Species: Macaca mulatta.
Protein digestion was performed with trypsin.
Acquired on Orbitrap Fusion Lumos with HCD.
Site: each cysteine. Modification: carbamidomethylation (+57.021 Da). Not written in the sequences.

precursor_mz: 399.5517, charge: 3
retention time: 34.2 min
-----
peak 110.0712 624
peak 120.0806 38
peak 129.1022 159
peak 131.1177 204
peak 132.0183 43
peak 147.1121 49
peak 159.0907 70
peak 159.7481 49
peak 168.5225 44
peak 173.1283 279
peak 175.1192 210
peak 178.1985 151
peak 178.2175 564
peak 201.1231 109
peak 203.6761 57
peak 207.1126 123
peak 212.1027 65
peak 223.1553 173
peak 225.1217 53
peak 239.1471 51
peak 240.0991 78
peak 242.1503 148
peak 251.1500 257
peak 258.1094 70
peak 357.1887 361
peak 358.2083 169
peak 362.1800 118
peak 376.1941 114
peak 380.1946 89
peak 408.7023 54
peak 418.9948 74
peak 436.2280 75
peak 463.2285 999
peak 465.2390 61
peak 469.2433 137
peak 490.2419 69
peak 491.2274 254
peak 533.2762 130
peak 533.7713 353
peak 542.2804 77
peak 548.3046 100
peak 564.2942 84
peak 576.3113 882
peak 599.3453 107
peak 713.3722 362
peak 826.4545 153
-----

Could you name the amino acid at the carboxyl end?
That is arginine (R).

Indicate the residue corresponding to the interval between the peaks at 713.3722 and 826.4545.
The peaks are 113.0823 apart, matching leucine or isoleucine (L/I) with residue mass 113.0841.

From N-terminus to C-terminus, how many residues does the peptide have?
Its length is 10 residues.

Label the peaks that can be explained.
110.0712 (immonium H), 173.1283 (LS-CO internal), 175.1192 (y1), 201.1231 (LS internal), 223.1553 (LH-CO internal), 225.1217 (b2-NH3), 240.0991 (QE-H2O internal), 242.1503 (b2), 251.1500 (LH internal), 258.1094 (QE internal), 357.1887 (y6^2), 362.1800 (ELH-H2O internal), 376.1941 (y3), 380.1946 (ELH internal), 463.2285 (y4), 469.2433 (y8-H2O^2), 533.2762 (y9-H2O^2), 533.7713 (y9-NH3^2), 542.2804 (y9^2), 576.3113 (y5), 713.3722 (y6), 826.4545 (y7)

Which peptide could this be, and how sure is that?
LQELHLSSNR
How sure: confident